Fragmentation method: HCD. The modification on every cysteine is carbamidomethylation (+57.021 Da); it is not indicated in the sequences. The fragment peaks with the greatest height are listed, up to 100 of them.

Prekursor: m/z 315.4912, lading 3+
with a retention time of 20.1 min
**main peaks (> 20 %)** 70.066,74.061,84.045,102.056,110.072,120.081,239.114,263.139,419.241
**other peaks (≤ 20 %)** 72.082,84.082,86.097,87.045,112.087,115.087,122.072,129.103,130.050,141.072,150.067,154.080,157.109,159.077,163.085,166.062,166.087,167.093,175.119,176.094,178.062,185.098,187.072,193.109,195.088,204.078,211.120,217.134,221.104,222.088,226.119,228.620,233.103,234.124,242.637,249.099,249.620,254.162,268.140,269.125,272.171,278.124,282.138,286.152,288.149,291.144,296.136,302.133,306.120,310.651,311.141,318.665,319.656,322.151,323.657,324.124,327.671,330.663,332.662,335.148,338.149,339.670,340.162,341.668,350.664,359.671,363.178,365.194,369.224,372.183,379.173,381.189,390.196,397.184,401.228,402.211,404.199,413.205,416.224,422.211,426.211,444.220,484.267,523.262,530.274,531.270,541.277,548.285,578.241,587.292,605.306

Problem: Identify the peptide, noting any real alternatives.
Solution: THTGERPF
Chance of being right: 0.99

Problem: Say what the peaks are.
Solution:
y1: 166.087
y2: 263.139
y3: 419.241
y4: 548.285
y5: 605.306
y7(2+): 422.211
b2: 239.114
b3: 340.162
b4: 397.184
b6(2+): 341.668
b7(2+): 390.196
y3-H2O: 401.228
y3-NH3: 402.211
y4-H2O: 530.274
y5-H2O: 587.292
y7-H2O(2+): 413.205
b2-H2O: 221.104
b3-H2O: 322.151
b4-H2O: 379.173
b6-H2O(2+): 332.662
b7-H2O(2+): 381.189
a1: 74.061
a2: 211.120
internal-TG: 159.077
internal-GE: 187.072
internal-RP: 254.162
internal-ER-H2O: 268.140
internal-HTG-H2O: 278.124
internal-ER: 286.152
internal-HTG: 296.136
internal-TGER: 444.220
imm(P): 70.066
imm(E-H2O): 84.045
imm(E): 102.056
imm(H): 110.072
imm(R-NH3): 112.087
imm(F): 120.081

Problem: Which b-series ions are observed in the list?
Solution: b2, b3, b4, b6 and b7.

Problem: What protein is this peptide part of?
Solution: Zinc finger protein 793 (ZNF793, Q6ZN11), residues 304 to 311; it is shared, with other genes numbering 22.

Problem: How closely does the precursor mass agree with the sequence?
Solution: Calculated m/z 315.4910 implies an error of +0.6 ppm.